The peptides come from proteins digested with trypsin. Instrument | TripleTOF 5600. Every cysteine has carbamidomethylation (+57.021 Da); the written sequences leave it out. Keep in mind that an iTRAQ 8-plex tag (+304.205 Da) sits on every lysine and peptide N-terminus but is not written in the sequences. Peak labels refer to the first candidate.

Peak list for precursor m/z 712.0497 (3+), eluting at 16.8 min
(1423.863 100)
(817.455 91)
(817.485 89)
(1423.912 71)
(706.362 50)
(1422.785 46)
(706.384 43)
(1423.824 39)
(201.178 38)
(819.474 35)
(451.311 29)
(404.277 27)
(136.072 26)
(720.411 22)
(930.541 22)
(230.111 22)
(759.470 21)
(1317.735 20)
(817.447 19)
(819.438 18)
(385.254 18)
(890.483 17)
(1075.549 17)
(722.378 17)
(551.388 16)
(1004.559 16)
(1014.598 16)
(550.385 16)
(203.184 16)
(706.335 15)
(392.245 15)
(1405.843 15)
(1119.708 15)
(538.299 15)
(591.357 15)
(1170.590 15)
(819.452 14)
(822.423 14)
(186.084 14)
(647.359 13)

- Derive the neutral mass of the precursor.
  That works out to 2133.127 Da: (m/z − 1.00728) × 3.

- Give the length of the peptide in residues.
  Its length is 17 residues.

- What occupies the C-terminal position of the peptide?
  R, arginine.

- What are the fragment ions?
  385.254 = y3 +PIR | 720.411 = y6 +PTH | 817.455 = y7 +P | 930.541 = y8 +L | 392.245 = b1 +S | 706.362 = b4 +AQD | 819.452 = b5 +I | 890.483 = b6 +A | 1075.549 = b8 +NA | 706.384 = p-17^3

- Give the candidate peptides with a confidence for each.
  SAQDIANAELPPTHPIR (0.99)

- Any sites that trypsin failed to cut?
  None.

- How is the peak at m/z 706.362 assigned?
  The peak at m/z 706.362 comes from b4, that is, the first 4 residues (SAQD), charge 1+.